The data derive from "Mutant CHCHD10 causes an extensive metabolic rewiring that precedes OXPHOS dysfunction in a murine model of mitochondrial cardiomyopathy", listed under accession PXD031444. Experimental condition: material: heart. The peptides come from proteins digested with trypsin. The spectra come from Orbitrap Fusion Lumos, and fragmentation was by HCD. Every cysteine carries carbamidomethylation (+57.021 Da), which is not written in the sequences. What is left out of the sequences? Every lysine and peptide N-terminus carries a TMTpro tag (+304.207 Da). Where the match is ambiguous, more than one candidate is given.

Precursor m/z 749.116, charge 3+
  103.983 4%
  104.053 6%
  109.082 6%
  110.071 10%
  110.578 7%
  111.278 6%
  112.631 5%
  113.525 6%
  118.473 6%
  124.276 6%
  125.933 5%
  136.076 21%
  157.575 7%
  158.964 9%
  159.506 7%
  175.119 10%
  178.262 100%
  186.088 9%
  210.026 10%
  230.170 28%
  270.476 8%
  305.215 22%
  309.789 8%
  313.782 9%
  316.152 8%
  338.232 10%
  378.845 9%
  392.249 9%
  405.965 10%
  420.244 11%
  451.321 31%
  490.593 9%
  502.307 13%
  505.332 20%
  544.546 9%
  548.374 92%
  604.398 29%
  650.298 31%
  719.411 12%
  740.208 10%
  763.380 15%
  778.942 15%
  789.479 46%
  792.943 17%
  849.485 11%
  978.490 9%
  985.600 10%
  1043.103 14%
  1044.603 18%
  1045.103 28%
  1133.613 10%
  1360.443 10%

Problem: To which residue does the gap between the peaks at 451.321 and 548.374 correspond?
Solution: A gap of 97.053 fits proline (P), residue mass 97.053.

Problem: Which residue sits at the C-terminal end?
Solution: Lysine, written K.

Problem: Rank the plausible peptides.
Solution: DDDIIKEFLPK - confident

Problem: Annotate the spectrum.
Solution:
tag ion: 305.215
a(1): 392.249
b(1): 420.244
y(1): 451.321
y(2): 548.374
b(3): 650.298
b(7)++: 719.411
b(4): 763.380
b(8)++: 792.943
b(9)++: 849.485

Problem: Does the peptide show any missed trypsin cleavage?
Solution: 1 (after K6).

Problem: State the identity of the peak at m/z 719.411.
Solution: The m/z 719.411 peak is b(7)++, meaning the first 7 residues (DDDIIKE), charge 2+.

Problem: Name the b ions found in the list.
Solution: b1, b3, b4, b7, b8 and b9.

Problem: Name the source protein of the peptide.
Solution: Lipid droplet-associated hydrolase (Ldah, Q8BVA5), residues 253 to 263.